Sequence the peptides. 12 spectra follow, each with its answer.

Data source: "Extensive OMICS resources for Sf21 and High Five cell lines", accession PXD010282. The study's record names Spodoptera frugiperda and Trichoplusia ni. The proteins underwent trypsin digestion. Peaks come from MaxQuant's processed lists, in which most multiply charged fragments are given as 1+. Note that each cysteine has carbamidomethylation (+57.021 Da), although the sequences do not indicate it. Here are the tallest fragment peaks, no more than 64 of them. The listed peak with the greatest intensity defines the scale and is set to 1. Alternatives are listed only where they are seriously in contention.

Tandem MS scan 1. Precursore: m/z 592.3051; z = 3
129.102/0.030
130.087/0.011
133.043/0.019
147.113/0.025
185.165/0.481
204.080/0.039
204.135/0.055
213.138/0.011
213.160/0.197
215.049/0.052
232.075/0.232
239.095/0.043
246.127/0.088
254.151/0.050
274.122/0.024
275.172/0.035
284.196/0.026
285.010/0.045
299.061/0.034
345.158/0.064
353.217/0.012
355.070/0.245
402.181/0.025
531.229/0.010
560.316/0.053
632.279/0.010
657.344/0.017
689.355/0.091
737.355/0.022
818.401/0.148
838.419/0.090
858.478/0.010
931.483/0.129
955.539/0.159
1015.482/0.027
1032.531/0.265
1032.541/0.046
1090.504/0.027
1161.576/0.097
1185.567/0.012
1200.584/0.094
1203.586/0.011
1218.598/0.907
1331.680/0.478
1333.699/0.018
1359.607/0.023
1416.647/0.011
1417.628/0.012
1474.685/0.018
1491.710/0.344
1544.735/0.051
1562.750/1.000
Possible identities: {"VIACIGETLEEREAGK": "very high"}
Cleavages seen: 14 of 15; Measured neutral mass: 1773.893 Da; Residues whose order the peaks leave open: R12-E13
Peak assignments:
129.102/0.030 "y1-H2O"
130.087/0.011 "y1-NH3"
133.043/0.019 "immonium C(cam)"
147.113/0.025 "y1"
185.165/0.481 "a2"
204.080/0.039 "int. AC-CO"
204.135/0.055 "y2"
213.138/0.011 "n/a"
213.160/0.197 "b2"
215.049/0.052 "n/a"
232.075/0.232 "int. AC"
239.095/0.043 "n/a"
246.127/0.088 "int. CI-CO"
254.151/0.050 "n/a"
274.122/0.024 "int. CI"
275.172/0.035 "y3"
284.196/0.026 "b3"
285.010/0.045 "n/a"
299.061/0.034 "n/a"
345.158/0.064 "int. IAC"
353.217/0.012 "n/a"
355.070/0.245 "n/a"
402.181/0.025 "int. ACIG"
531.229/0.010 "n/a"
560.316/0.053 "y5"
632.279/0.010 "n/a"
657.344/0.017 "y12-H2O^2"
689.355/0.091 "y6"
737.355/0.022 "y13-H2O^2"
818.401/0.148 "y7"
838.419/0.090 "y15^2"
858.478/0.010 "n/a"
931.483/0.129 "y8"
955.539/0.159 "n/a"
1015.482/0.027 "n/a"
1032.531/0.265 "y9"
1032.541/0.046 "n/a"
1090.504/0.027 "n/a"
1161.576/0.097 "y10"
1185.567/0.012 "n/a"
1200.584/0.094 "y11-H2O"
1203.586/0.011 "n/a"
1218.598/0.907 "y11"
1331.680/0.478 "y12"
1333.699/0.018 "n/a"
1359.607/0.023 "n/a"
1416.647/0.011 "n/a"
1417.628/0.012 "n/a"
1474.685/0.018 "y13-NH3"
1491.710/0.344 "y13"
1544.735/0.051 "y14-H2O"
1562.750/1.000 "y14"

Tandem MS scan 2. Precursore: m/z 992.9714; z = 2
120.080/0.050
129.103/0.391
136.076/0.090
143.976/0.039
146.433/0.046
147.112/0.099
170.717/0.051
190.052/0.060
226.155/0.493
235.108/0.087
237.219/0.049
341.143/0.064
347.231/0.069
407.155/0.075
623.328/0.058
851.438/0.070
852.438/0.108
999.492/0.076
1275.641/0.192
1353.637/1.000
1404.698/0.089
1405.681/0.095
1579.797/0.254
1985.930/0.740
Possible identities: {"YAGDPKPEEFPMFESLK": "high"}
Cleavages seen: 7 of 16; Protein: Phosphoglycerate mutase (LOC113503204, A0A7E5WJC3); Organism: Trichoplusia ni; Measured neutral mass: 1983.928 Da; Residues whose order the peaks leave open: Y1-A2, G3-D4, P5-K6, P7-F10, P11-M12, F13-E14, S15-L16
Peak assignments:
120.080/0.050 "immonium F"
129.103/0.391 "y1-H2O"
136.076/0.090 "immonium Y"
143.976/0.039 "n/a"
146.433/0.046 "n/a"
147.112/0.099 "y1"
170.717/0.051 "n/a"
190.052/0.060 "n/a"
226.155/0.493 "n/a"
235.108/0.087 "b2"
237.219/0.049 "n/a"
341.143/0.064 "int. AGDP"
347.231/0.069 "y3"
407.155/0.075 "b4"
623.328/0.058 "y5"
851.438/0.070 "y7"
852.438/0.108 "n/a"
999.492/0.076 "n/a"
1275.641/0.192 "n/a"
1353.637/1.000 "y11"
1404.698/0.089 "n/a"
1405.681/0.095 "n/a"
1579.797/0.254 "n/a"
1985.930/0.740 "n/a"

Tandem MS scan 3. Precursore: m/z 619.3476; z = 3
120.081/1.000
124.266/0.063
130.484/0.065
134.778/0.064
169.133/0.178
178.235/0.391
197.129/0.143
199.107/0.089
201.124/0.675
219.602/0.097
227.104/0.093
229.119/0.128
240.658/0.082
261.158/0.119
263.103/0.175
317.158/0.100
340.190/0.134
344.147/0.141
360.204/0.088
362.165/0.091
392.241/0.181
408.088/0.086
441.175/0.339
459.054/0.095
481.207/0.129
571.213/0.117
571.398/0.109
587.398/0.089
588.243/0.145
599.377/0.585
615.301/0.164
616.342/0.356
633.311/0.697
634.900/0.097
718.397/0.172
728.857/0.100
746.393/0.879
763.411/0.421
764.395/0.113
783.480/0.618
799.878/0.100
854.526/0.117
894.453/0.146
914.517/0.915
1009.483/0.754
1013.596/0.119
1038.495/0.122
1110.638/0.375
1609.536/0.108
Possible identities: {"QRFNSLPVSEVPELLK": "high"}
Cleavages seen: 5 of 15; Measured neutral mass: 1855.021 Da; Residues whose order the peaks leave open: Q1-S5, S9-V11, P12-K16
Peak assignments:
120.081/1.000 "immonium F"
124.266/0.063 "n/a"
130.484/0.065 "n/a"
134.778/0.064 "n/a"
169.133/0.178 "n/a"
178.235/0.391 "n/a"
197.129/0.143 "n/a"
199.107/0.089 "n/a"
201.124/0.675 "n/a"
219.602/0.097 "n/a"
227.104/0.093 "n/a"
229.119/0.128 "n/a"
240.658/0.082 "n/a"
261.158/0.119 "n/a"
263.103/0.175 "n/a"
317.158/0.100 "b5^2"
340.190/0.134 "n/a"
344.147/0.141 "n/a"
360.204/0.088 "n/a"
362.165/0.091 "n/a"
392.241/0.181 "n/a"
408.088/0.086 "n/a"
441.175/0.339 "n/a"
459.054/0.095 "n/a"
481.207/0.129 "n/a"
571.213/0.117 "n/a"
571.398/0.109 "n/a"
587.398/0.089 "n/a"
588.243/0.145 "n/a"
599.377/0.585 "y5"
615.301/0.164 "b5-H2O"
616.342/0.356 "n/a"
633.311/0.697 "b5"
634.900/0.097 "n/a"
718.397/0.172 "a6"
728.857/0.100 "n/a"
746.393/0.879 "b6"
763.411/0.421 "n/a"
764.395/0.113 "n/a"
783.480/0.618 "n/a"
799.878/0.100 "n/a"
854.526/0.117 "n/a"
894.453/0.146 "n/a"
914.517/0.915 "y8"
1009.483/0.754 "n/a"
1013.596/0.119 "y9"
1038.495/0.122 "n/a"
1110.638/0.375 "y10"
1609.536/0.108 "n/a"

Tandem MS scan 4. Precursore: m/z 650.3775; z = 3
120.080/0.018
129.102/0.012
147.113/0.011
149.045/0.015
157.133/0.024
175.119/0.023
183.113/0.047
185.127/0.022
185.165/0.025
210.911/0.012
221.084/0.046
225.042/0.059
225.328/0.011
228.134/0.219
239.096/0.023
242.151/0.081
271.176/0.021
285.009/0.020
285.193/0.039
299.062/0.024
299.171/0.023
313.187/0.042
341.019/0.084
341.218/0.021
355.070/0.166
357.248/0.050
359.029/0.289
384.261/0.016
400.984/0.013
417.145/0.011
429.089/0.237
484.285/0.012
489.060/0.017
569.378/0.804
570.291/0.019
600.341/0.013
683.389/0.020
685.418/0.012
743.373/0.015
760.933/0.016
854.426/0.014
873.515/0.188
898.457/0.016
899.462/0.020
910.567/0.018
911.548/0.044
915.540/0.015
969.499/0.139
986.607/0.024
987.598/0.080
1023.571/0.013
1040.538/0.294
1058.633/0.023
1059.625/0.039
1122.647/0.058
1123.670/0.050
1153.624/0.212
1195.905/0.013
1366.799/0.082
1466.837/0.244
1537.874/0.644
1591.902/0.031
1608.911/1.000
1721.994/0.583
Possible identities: {"GAVLAATSRPDLLDPALLR": "very high"}
Cleavages seen: 8 of 18; Protein: Peroxisomal ATPase PEX1 (LOC113493089, A0A7E5VEH8); Organism: Trichoplusia ni; Measured neutral mass: 1948.111 Da; Residues whose order the peaks leave open: G1-V3, T7-R9, P10-D11, L12-D14, P15-L18
Peak assignments:
120.080/0.018 "n/a"
129.102/0.012 "n/a"
147.113/0.011 "n/a"
149.045/0.015 "n/a"
157.133/0.024 "int. LA-CO"
175.119/0.023 "y1"
183.113/0.047 "n/a"
185.127/0.022 "int. LA"
185.165/0.025 "n/a"
210.911/0.012 "n/a"
221.084/0.046 "n/a"
225.042/0.059 "n/a"
225.328/0.011 "n/a"
228.134/0.219 "b3"
239.096/0.023 "n/a"
242.151/0.081 "n/a"
271.176/0.021 "y2-NH3"
285.009/0.020 "n/a"
285.193/0.039 "y5^2"
299.062/0.024 "n/a"
299.171/0.023 "n/a"
313.187/0.042 "n/a"
341.019/0.084 "n/a"
341.218/0.021 "b4"
355.070/0.166 "n/a"
357.248/0.050 "n/a"
359.029/0.289 "n/a"
384.261/0.016 "y3-NH3"
400.984/0.013 "n/a"
417.145/0.011 "n/a"
429.089/0.237 "n/a"
484.285/0.012 "n/a"
489.060/0.017 "n/a"
569.378/0.804 "y5"
570.291/0.019 "n/a"
600.341/0.013 "n/a"
683.389/0.020 "n/a"
685.418/0.012 "n/a"
743.373/0.015 "n/a"
760.933/0.016 "y14-NH3^2"
854.426/0.014 "n/a"
873.515/0.188 "n/a"
898.457/0.016 "n/a"
899.462/0.020 "n/a"
910.567/0.018 "y8"
911.548/0.044 "n/a"
915.540/0.015 "n/a"
969.499/0.139 "n/a"
986.607/0.024 "n/a"
987.598/0.080 "n/a"
1023.571/0.013 "n/a"
1040.538/0.294 "n/a"
1058.633/0.023 "n/a"
1059.625/0.039 "n/a"
1122.647/0.058 "y10"
1123.670/0.050 "n/a"
1153.624/0.212 "n/a"
1195.905/0.013 "n/a"
1366.799/0.082 "n/a"
1466.837/0.244 "y13"
1537.874/0.644 "y14"
1591.902/0.031 "n/a"
1608.911/1.000 "y15"
1721.994/0.583 "y16"

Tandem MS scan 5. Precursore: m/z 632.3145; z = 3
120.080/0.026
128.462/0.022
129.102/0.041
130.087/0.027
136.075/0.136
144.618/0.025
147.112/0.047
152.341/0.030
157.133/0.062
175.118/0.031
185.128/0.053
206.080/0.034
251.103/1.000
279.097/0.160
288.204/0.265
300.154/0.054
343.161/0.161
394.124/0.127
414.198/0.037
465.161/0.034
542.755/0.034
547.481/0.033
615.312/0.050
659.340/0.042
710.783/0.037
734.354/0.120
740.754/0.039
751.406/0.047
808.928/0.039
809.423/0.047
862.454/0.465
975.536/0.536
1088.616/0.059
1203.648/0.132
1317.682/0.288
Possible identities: {"DYDAINDILSEEELKK": "very high"}
Cleavages seen: 9 of 15; Protein: Trichohyalin-like (LOC113503370, A0A7E5WJU6); Organism: Trichoplusia ni; Measured neutral mass: 1893.922 Da; Residues whose order the peaks leave open: D1-Y2, S10-K15
Peak assignments:
120.080/0.026 "n/a"
128.462/0.022 "n/a"
129.102/0.041 "y1-H2O"
130.087/0.027 "y1-NH3"
136.075/0.136 "immonium Y"
144.618/0.025 "n/a"
147.112/0.047 "y1"
152.341/0.030 "n/a"
157.133/0.062 "int. AI-CO"
175.118/0.031 "n/a"
185.128/0.053 "int. AI"
206.080/0.034 "n/a"
251.103/1.000 "a2"
279.097/0.160 "b2"
288.204/0.265 "n/a"
300.154/0.054 "int. DAI"
343.161/0.161 "int. IND"
394.124/0.127 "b3"
414.198/0.037 "int. DAIN"
465.161/0.034 "b4"
542.755/0.034 "n/a"
547.481/0.033 "n/a"
615.312/0.050 "n/a"
659.340/0.042 "y11^2"
710.783/0.037 "n/a"
734.354/0.120 "n/a"
740.754/0.039 "n/a"
751.406/0.047 "y13^2"
808.928/0.039 "y14^2"
809.423/0.047 "y14^2+i"
862.454/0.465 "y7"
975.536/0.536 "y8"
1088.616/0.059 "y9"
1203.648/0.132 "y10"
1317.682/0.288 "y11"

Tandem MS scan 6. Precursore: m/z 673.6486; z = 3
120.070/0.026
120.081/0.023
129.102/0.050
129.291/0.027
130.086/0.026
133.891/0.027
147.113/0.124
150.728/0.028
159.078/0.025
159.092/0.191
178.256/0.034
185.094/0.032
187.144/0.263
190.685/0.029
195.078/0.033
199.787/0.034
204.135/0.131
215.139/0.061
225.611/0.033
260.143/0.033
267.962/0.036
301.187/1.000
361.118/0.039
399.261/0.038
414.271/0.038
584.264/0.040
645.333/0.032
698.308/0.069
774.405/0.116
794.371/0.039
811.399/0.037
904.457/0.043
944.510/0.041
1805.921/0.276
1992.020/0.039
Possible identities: {"NPDGSLNLM[Oxidation]TWECAIPGK": "high"}
Cleavages seen: 8 of 17; Protein: SFRICE_003562 (LOC118268950, A0A2H1VQQ8); Organism: Spodoptera frugiperda; Measured neutral mass: 2017.924 Da; Residues whose order the peaks leave open: N1-L6, M9-E12, C13-A14
Peak assignments:
120.070/0.026 "n/a"
120.081/0.023 "n/a"
129.102/0.050 "y1-H2O"
129.291/0.027 "n/a"
130.086/0.026 "y1-NH3"
133.891/0.027 "n/a"
147.113/0.124 "y1"
150.728/0.028 "n/a"
159.078/0.025 "n/a"
159.092/0.191 "immonium W"
178.256/0.034 "n/a"
185.094/0.032 "n/a"
187.144/0.263 "n/a"
190.685/0.029 "n/a"
195.078/0.033 "b2-NH3"
199.787/0.034 "n/a"
204.135/0.131 "y2"
215.139/0.061 "n/a"
225.611/0.033 "n/a"
260.143/0.033 "n/a"
267.962/0.036 "n/a"
301.187/1.000 "y3"
361.118/0.039 "int. ECA"
399.261/0.038 "n/a"
414.271/0.038 "y4"
584.264/0.040 "b6"
645.333/0.032 "y6"
698.308/0.069 "b7"
774.405/0.116 "n/a"
794.371/0.039 "b8-NH3"
811.399/0.037 "b8"
904.457/0.043 "n/a"
944.510/0.041 "n/a"
1805.921/0.276 "n/a"
1992.020/0.039 "n/a"

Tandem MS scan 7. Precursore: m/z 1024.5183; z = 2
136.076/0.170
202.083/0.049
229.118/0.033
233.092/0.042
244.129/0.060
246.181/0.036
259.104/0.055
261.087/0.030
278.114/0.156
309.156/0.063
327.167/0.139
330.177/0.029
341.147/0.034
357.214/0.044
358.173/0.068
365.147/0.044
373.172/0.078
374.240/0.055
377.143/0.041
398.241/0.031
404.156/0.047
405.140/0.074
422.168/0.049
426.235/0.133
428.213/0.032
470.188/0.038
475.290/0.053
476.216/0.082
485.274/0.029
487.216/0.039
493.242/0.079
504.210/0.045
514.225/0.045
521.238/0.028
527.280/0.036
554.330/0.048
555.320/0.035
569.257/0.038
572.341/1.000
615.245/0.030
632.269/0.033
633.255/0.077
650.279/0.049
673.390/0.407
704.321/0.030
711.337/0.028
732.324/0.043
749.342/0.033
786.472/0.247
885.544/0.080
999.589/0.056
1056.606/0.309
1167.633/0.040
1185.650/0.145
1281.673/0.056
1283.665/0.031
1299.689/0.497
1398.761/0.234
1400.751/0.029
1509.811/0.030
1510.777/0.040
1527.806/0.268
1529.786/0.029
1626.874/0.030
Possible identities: {"YNSGVEVNEGNVLTPTQVK": "very high"}
Cleavages seen: 16 of 18; Protein: Protein D2-like isoform X1 (LOC113503210, A0A7E5WJL8); Organism: Trichoplusia ni; Measured neutral mass: 2047.022 Da; Residues whose order the peaks leave open: Y1-N2, V18-K19
Peak assignments:
136.076/0.170 "immonium Y"
202.083/0.049 "int. NS"
229.118/0.033 "int. VE"
233.092/0.042 "n/a"
244.129/0.060 "int. SGV"
246.181/0.036 "y2"
259.104/0.055 "int. NSG"
261.087/0.030 "b2-NH3"
278.114/0.156 "b2"
309.156/0.063 "int. PTQ-H2O"
327.167/0.139 "int. PTQ"
330.177/0.029 "n/a"
341.147/0.034 "n/a"
357.214/0.044 "y3-NH3"
358.173/0.068 "int. NSGV"
365.147/0.044 "b3"
373.172/0.078 "int. SGVE"
374.240/0.055 "y3"
377.143/0.041 "n/a"
398.241/0.031 "n/a"
404.156/0.047 "b4-H2O"
405.140/0.074 "b4-NH3"
422.168/0.049 "b4"
426.235/0.133 "int. PTQV"
428.213/0.032 "int. TPTQ"
470.188/0.038 "n/a"
475.290/0.053 "y4"
476.216/0.082 "n/a"
485.274/0.029 "n/a"
487.216/0.039 "n/a"
493.242/0.079 "a5"
504.210/0.045 "b5-NH3"
514.225/0.045 "n/a"
521.238/0.028 "b5"
527.280/0.036 "n/a"
554.330/0.048 "y5-H2O"
555.320/0.035 "y5-NH3"
569.257/0.038 "n/a"
572.341/1.000 "y5"
615.245/0.030 "n/a"
632.269/0.033 "b6-H2O"
633.255/0.077 "b6-NH3"
650.279/0.049 "b6"
673.390/0.407 "y6"
704.321/0.030 "n/a"
711.337/0.028 "n/a"
732.324/0.043 "b7-NH3"
749.342/0.033 "b7"
786.472/0.247 "y7"
885.544/0.080 "y8"
999.589/0.056 "y9"
1056.606/0.309 "y10"
1167.633/0.040 "y11-H2O"
1185.650/0.145 "y11"
1281.673/0.056 "y12-H2O"
1283.665/0.031 "n/a"
1299.689/0.497 "y12"
1398.761/0.234 "y13"
1400.751/0.029 "n/a"
1509.811/0.030 "n/a"
1510.777/0.040 "y14-NH3"
1527.806/0.268 "y14"
1529.786/0.029 "n/a"
1626.874/0.030 "y15"

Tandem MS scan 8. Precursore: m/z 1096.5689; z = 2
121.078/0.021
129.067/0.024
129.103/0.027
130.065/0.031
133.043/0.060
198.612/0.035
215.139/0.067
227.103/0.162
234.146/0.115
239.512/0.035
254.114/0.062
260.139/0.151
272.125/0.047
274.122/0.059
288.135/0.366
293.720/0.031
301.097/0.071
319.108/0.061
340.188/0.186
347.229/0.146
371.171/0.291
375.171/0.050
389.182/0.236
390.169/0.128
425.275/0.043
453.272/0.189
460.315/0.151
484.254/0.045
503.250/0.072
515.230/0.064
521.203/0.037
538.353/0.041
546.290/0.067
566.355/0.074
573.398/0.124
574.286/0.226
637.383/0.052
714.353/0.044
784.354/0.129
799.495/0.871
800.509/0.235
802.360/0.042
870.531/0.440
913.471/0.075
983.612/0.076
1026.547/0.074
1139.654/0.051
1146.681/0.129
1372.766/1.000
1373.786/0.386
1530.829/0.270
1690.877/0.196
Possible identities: {"TWTLCGTPEYLAPEIILSK": "high", "TWTLCGTPEYLAPELILSK": "very low"}
These differ only by I and L, which have the same mass.
Cleavages seen: 13 of 18; Measured neutral mass: 2191.123 Da; Residues whose order the peaks leave open: T1-W2, G6-T7, P8-E9, P13-E14, S18-K19
Peak assignments (first sequence):
121.078/0.021 "n/a"
129.067/0.024 "n/a"
129.103/0.027 "y1-H2O"
130.065/0.031 "n/a"
133.043/0.060 "immonium C(cam)"
198.612/0.035 "n/a"
215.139/0.067 "int. TL"
227.103/0.162 "int. PE"
234.146/0.115 "y2"
239.512/0.035 "n/a"
254.114/0.062 "n/a"
260.139/0.151 "a2"
272.125/0.047 "n/a"
274.122/0.059 "int. LC"
288.135/0.366 "b2"
293.720/0.031 "n/a"
301.097/0.071 "int. CGT-H2O"
319.108/0.061 "int. CGT"
340.188/0.186 "int. PEI"
347.229/0.146 "y3"
371.171/0.291 "b3-H2O"
375.171/0.050 "int. TLC"
389.182/0.236 "b3"
390.169/0.128 "int. PEY"
425.275/0.043 "n/a"
453.272/0.189 "int. PEII"
460.315/0.151 "y4"
484.254/0.045 "b4-H2O"
503.250/0.072 "int. PEYL"
515.230/0.064 "n/a"
521.203/0.037 "n/a"
538.353/0.041 "n/a"
546.290/0.067 "n/a"
566.355/0.074 "int. PEIIL"
573.398/0.124 "y5"
574.286/0.226 "int. PEYLA"
637.383/0.052 "n/a"
714.353/0.044 "n/a"
784.354/0.129 "n/a"
799.495/0.871 "y7"
800.509/0.235 "n/a"
802.360/0.042 "b7-H2O"
870.531/0.440 "y8"
913.471/0.075 "n/a"
983.612/0.076 "y9"
1026.547/0.074 "n/a"
1139.654/0.051 "n/a"
1146.681/0.129 "y10"
1372.766/1.000 "y12"
1373.786/0.386 "n/a"
1530.829/0.270 "y14"
1690.877/0.196 "y15"

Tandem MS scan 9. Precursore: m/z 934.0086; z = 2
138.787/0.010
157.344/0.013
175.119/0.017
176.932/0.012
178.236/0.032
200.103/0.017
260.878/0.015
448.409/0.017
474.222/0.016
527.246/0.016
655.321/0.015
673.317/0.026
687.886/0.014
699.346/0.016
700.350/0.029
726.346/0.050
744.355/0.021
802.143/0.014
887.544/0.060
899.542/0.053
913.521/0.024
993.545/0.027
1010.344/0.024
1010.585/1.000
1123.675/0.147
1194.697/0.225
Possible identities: {"AGAASDSLALPPLAAAALMR": "high"}
Cleavages seen: 6 of 19; Protein: Transportin-3 (LOC113497709, A0A7E5VXY6); Organism: Trichoplusia ni; Measured neutral mass: 1866.003 Da; Residues whose order the peaks leave open: A1-A3, A4-L8, P12-M19
Peak assignments:
138.787/0.010 "n/a"
157.344/0.013 "n/a"
175.119/0.017 "y1"
176.932/0.012 "n/a"
178.236/0.032 "n/a"
200.103/0.017 "b3"
260.878/0.015 "n/a"
448.409/0.017 "n/a"
474.222/0.016 "n/a"
527.246/0.016 "n/a"
655.321/0.015 "n/a"
673.317/0.026 "b8"
687.886/0.014 "n/a"
699.346/0.016 "n/a"
700.350/0.029 "n/a"
726.346/0.050 "b9-H2O"
744.355/0.021 "b9"
802.143/0.014 "n/a"
887.544/0.060 "n/a"
899.542/0.053 "n/a"
913.521/0.024 "y9"
993.545/0.027 "y10-NH3"
1010.344/0.024 "n/a"
1010.585/1.000 "y10"
1123.675/0.147 "y11"
1194.697/0.225 "y12"

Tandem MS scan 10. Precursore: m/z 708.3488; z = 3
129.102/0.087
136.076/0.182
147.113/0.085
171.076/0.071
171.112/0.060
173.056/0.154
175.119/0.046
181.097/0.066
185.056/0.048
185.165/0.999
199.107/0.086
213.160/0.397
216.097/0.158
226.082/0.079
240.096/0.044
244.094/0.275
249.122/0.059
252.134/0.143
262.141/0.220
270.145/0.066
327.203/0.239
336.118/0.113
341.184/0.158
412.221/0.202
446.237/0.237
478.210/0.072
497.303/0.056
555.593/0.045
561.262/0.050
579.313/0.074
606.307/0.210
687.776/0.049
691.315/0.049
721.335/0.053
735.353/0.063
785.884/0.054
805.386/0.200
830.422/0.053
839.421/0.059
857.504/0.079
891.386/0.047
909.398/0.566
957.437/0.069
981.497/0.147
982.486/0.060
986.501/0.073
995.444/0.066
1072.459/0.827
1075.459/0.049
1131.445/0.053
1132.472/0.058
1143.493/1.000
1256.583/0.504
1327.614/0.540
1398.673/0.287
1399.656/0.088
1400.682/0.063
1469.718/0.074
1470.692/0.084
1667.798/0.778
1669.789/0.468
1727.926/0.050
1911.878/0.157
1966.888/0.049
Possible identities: {"VINEPTAAALAYGMDKTDDK": "very high"}
Cleavages seen: 16 of 19; Measured neutral mass: 2122.025 Da; Residues whose order the peaks leave open: V1-I2, G13-M14, T17-D18
Peak assignments:
129.102/0.087 "y1-H2O"
136.076/0.182 "immonium Y"
147.113/0.085 "y1"
171.076/0.071 "n/a"
171.112/0.060 "int. PT-CO"
173.056/0.154 "n/a"
175.119/0.046 "n/a"
181.097/0.066 "int. PT-H2O"
185.056/0.048 "n/a"
185.165/0.999 "a2"
199.107/0.086 "int. PT"
213.160/0.397 "b2"
216.097/0.158 "int. NE-CO"
226.082/0.079 "int. NE-H2O"
240.096/0.044 "n/a"
244.094/0.275 "int. NE"
249.122/0.059 "n/a"
252.134/0.143 "int. PTA-H2O"
262.141/0.220 "y2"
270.145/0.066 "int. PTA"
327.203/0.239 "b3"
336.118/0.113 "n/a"
341.184/0.158 "int. PTAA"
412.221/0.202 "int. PTAAA"
446.237/0.237 "n/a"
478.210/0.072 "y4"
497.303/0.056 "n/a"
555.593/0.045 "n/a"
561.262/0.050 "n/a"
579.313/0.074 "n/a"
606.307/0.210 "y5"
687.776/0.049 "n/a"
691.315/0.049 "y13-NH3^2"
721.335/0.053 "y6"
735.353/0.063 "y14^2"
785.884/0.054 "y15^2"
805.386/0.200 "n/a"
830.422/0.053 "n/a"
839.421/0.059 "n/a"
857.504/0.079 "n/a"
891.386/0.047 "y8-H2O"
909.398/0.566 "y8"
957.437/0.069 "n/a"
981.497/0.147 "n/a"
982.486/0.060 "n/a"
986.501/0.073 "n/a"
995.444/0.066 "n/a"
1072.459/0.827 "y9"
1075.459/0.049 "n/a"
1131.445/0.053 "n/a"
1132.472/0.058 "n/a"
1143.493/1.000 "y10"
1256.583/0.504 "y11"
1327.614/0.540 "y12"
1398.673/0.287 "y13"
1399.656/0.088 "n/a"
1400.682/0.063 "n/a"
1469.718/0.074 "y14"
1470.692/0.084 "n/a"
1667.798/0.778 "y16"
1669.789/0.468 "n/a"
1727.926/0.050 "n/a"
1911.878/0.157 "n/a"
1966.888/0.049 "n/a"

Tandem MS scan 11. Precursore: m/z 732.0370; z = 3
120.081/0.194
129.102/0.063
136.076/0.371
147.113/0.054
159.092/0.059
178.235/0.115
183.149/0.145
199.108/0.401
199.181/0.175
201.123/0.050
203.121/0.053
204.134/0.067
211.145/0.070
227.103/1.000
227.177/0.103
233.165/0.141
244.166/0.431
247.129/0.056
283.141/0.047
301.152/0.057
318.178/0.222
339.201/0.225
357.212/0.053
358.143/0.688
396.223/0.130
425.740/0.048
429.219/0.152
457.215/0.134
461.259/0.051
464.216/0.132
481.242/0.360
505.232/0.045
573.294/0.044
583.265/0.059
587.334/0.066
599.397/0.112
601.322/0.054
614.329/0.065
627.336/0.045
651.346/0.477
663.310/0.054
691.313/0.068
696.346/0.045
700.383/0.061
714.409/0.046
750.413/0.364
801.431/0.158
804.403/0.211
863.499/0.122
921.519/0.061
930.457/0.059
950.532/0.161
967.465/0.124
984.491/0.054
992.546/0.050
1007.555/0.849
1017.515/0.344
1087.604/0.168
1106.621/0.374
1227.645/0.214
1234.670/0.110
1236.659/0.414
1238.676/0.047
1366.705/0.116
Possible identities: {"LFEDWIYPLSETVLEDPK": "very high"}
Cleavages seen: 10 of 17; Protein: RRP12-like protein (LOC113502798, A0A7E5WHR7); Organism: Trichoplusia ni; Measured neutral mass: 2193.089 Da; Residues whose order the peaks leave open: L1-D4, P8-L9, S10-E11, L14-D16
Peak assignments:
120.081/0.194 "immonium F"
129.102/0.063 "y1-H2O"
136.076/0.371 "immonium Y"
147.113/0.054 "y1"
159.092/0.059 "immonium W"
178.235/0.115 "n/a"
183.149/0.145 "n/a"
199.108/0.401 "n/a"
199.181/0.175 "n/a"
201.123/0.050 "n/a"
203.121/0.053 "n/a"
204.134/0.067 "n/a"
211.145/0.070 "n/a"
227.103/1.000 "n/a"
227.177/0.103 "n/a"
233.165/0.141 "a2"
244.166/0.431 "y2"
247.129/0.056 "n/a"
283.141/0.047 "n/a"
301.152/0.057 "n/a"
318.178/0.222 "n/a"
339.201/0.225 "n/a"
357.212/0.053 "n/a"
358.143/0.688 "n/a"
396.223/0.130 "n/a"
425.740/0.048 "n/a"
429.219/0.152 "n/a"
457.215/0.134 "n/a"
461.259/0.051 "n/a"
464.216/0.132 "n/a"
481.242/0.360 "n/a"
505.232/0.045 "b4"
573.294/0.044 "n/a"
583.265/0.059 "n/a"
587.334/0.066 "n/a"
599.397/0.112 "n/a"
601.322/0.054 "y5"
614.329/0.065 "y11^2"
627.336/0.045 "int. PLSETV"
651.346/0.477 "n/a"
663.310/0.054 "n/a"
691.313/0.068 "b5"
696.346/0.045 "n/a"
700.383/0.061 "y6"
714.409/0.046 "n/a"
750.413/0.364 "n/a"
801.431/0.158 "y7"
804.403/0.211 "b6"
863.499/0.122 "n/a"
921.519/0.061 "n/a"
930.457/0.059 "n/a"
950.532/0.161 "n/a"
967.465/0.124 "b7"
984.491/0.054 "n/a"
992.546/0.050 "n/a"
1007.555/0.849 "n/a"
1017.515/0.344 "y9"
1087.604/0.168 "n/a"
1106.621/0.374 "n/a"
1227.645/0.214 "y11"
1234.670/0.110 "n/a"
1236.659/0.414 "n/a"
1238.676/0.047 "n/a"
1366.705/0.116 "n/a"

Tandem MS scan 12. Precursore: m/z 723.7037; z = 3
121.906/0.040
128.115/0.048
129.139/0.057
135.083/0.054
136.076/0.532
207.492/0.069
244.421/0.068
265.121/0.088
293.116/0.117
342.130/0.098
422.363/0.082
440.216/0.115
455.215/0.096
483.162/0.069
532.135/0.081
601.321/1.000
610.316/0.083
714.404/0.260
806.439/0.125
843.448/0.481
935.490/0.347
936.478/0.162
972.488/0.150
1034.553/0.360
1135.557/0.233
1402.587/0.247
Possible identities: {"LGPGGLDPVEVYEELPDELK": "high"}
Cleavages seen: 8 of 19; Measured neutral mass: 2168.089 Da; Residues whose order the peaks leave open: L1-D7, P8-V9, P16-K20
Peak assignments:
121.906/0.040 "n/a"
128.115/0.048 "n/a"
129.139/0.057 "n/a"
135.083/0.054 "n/a"
136.076/0.532 "immonium Y"
207.492/0.069 "n/a"
244.421/0.068 "n/a"
265.121/0.088 "int. YE-CO"
293.116/0.117 "int. YE"
342.130/0.098 "int. PDE"
422.363/0.082 "n/a"
440.216/0.115 "int. PGGLD"
455.215/0.096 "int. ELPD"
483.162/0.069 "n/a"
532.135/0.081 "n/a"
601.321/1.000 "y5"
610.316/0.083 "b7"
714.404/0.260 "y6"
806.439/0.125 "b9"
843.448/0.481 "y7"
935.490/0.347 "b10"
936.478/0.162 "n/a"
972.488/0.150 "y8"
1034.553/0.360 "b11"
1135.557/0.233 "y9"
1402.587/0.247 "n/a"